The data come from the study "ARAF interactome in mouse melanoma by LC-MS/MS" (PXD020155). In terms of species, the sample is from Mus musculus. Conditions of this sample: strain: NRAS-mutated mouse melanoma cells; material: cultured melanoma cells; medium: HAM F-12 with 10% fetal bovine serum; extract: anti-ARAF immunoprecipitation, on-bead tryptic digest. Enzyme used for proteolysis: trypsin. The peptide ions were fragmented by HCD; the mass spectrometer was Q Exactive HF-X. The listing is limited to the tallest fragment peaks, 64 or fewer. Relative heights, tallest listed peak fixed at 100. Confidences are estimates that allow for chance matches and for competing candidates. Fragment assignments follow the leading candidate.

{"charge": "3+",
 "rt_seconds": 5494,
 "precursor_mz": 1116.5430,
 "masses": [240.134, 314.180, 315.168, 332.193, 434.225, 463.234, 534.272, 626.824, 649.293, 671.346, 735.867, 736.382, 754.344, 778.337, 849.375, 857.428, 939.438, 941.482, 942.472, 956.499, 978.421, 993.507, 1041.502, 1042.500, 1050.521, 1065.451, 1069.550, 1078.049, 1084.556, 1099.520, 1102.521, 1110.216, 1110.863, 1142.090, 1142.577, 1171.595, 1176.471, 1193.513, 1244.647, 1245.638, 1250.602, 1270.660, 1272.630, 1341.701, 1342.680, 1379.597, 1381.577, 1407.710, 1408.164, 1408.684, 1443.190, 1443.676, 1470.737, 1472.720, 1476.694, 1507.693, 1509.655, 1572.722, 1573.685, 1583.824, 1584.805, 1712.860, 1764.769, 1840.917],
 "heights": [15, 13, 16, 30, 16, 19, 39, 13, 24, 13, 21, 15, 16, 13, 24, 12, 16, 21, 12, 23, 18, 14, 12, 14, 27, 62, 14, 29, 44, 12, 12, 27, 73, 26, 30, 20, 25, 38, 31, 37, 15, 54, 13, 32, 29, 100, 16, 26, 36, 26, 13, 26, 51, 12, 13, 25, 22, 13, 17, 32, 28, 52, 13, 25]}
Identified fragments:
332.193 → y(3) +QGK
463.234 → y(4) +M
534.272 → y(5) +A
649.293 → y(6) +D
778.337 → y(7) +E
849.375 → y(8) +A
978.421 → y(9) +E
1065.451 → y(10) +S
1193.513 → y(11) +Q
1379.597 → y(12) +W
1507.693 → y(13) +K
754.344 → y(13)(2+)
1764.769 → y(15) +EQ
939.438 → y(16)(2+) +L
956.499 → b(8)
1084.556 → b(9) +Q
1171.595 → b(10) +S
1270.660 → b(11) +V
1341.701 → b(12) +A
671.346 → b(12)(2+)
1470.737 → b(13) +E
735.867 → b(13)(2+)
1583.824 → b(14) +L
1712.860 → b(15) +E
1840.917 → b(16) +Q
1078.049 → b(18)(2+) +KW
1142.090 → b(19)(2+) +Q
1443.190 → b(25)(2+)
1572.722 → b(27)(2+) +MQ
314.180 → y(3)-H2O
315.168 → y(3)-NH3
1176.471 → y(11)-NH3
626.824 → b(11)-H2O(2+)
1069.550 → b(18)-NH3(2+)
1110.863 → parent-NH3(3+)
Rank 1: LNAMERQLQSVAELEQKWQSEAEDAMQGK (99%)
Calculated monoisotopic mass: 3346.5922 Da
Mass error: +4.5 ppm
Intensity explained: 64%
Bonds covered: 20 of 28
From protein: HECT domain E3 ubiquitin protein ligase 4 (Hectd4, E9Q2E4)